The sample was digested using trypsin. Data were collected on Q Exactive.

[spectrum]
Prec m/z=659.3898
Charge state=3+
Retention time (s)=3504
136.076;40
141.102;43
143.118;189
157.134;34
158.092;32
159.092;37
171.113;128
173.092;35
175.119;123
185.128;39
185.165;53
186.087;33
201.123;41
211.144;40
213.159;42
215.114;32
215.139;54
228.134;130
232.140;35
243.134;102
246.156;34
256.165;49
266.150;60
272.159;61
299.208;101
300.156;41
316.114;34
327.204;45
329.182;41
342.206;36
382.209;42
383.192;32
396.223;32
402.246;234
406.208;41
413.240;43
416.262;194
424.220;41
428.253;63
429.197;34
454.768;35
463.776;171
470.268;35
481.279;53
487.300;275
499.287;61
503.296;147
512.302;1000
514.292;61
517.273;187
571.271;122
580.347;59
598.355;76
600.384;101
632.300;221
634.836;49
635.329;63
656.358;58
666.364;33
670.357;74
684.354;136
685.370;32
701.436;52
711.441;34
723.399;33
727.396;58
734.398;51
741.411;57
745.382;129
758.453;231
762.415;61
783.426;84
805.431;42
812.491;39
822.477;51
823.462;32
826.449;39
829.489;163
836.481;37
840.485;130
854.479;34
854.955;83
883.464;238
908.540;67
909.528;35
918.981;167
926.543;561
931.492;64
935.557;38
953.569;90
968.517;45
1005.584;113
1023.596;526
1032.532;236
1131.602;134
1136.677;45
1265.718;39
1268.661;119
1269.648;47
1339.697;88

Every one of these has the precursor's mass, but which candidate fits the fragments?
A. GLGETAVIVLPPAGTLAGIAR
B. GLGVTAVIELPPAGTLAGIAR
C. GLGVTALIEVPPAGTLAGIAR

Select B (GLGVTAVIELPPAGTLAGIAR).

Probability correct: 99%
Annotated peaks:
143.118  a2
157.134  LA-CO internal
158.092  y1-NH3
171.113  b2
173.092  TA internal
175.119  y1
185.128  LA internal
185.165  VI-CO internal
201.123  VT internal
211.144  LP internal
213.159  VI internal
215.139  TL internal
228.134  b3
243.134  IE internal
246.156  y2
266.150  PPA internal
272.159  VTA internal
299.208  a4
327.204  b4
329.182  GVTA internal
413.240  AVIE internal
416.262  y4
424.220  PPAGT internal
428.253  b5
454.768  y10-H2O++
463.776  y10++
470.268  y5-NH3
481.279  b6-H2O
487.300  y5
499.287  b6
503.296  y11-H2O++
512.302  y11++
580.347  b7-H2O
598.355  b7
600.384  y6
701.436  y7
711.441  b8
758.453  y8
812.491  a9
822.477  b9-H2O
829.489  y9
840.485  b9
908.540  y10-H2O
926.543  y10
935.557  b10-H2O
953.569  b10
1005.584  y11-H2O
1023.596  y11
1136.677  y12
1265.718  y13